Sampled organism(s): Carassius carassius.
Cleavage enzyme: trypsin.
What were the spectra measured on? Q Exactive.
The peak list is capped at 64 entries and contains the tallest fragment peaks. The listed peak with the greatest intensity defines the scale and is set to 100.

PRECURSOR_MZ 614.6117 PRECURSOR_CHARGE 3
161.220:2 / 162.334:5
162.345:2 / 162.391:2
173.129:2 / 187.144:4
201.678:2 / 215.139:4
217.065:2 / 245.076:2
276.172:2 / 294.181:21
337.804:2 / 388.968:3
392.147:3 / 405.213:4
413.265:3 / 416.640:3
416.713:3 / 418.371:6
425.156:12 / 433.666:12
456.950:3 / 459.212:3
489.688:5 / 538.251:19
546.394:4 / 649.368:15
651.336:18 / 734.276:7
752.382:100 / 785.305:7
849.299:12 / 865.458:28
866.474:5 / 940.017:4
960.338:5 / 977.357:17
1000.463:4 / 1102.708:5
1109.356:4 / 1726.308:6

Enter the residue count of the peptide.
Peptide length = 15 residues.

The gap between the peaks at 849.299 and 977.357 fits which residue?
The peaks are 128.058 apart, matching glutamine (Q) with residue mass 128.059.

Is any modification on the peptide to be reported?
Yes. Modification entry: oxidation on M1.

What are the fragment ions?
294.18 (y2 +FK); 538.25 (y4 +DE); 651.34 (y5 +L); 752.38 (y6 +T); 865.46 (y7 +I); 734.28 (b6); 849.30 (b7 +D); 425.16 (b7²⁺); 977.36 (b8 +Q); 276.17 (y2-H2O); 405.21 (y3-H2O); 785.31 (b7-CH4SO); 416.64 (b7-NH3²⁺); 960.34 (b8-NH3); 187.14 (internal IT-CO); 215.14 (internal IT); 245.08 (internal DE); 392.15 (internal DEF); 459.21 (internal TLDE)

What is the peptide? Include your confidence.
M[Oxidation]DKNNDDQITLDEFK 99%

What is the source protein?
Visinin-like protein 1b (vsnl1b, A0A6P6LMU4, Carassius auratus), residues 158 to 172.

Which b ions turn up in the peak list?
b6, b7 and b8.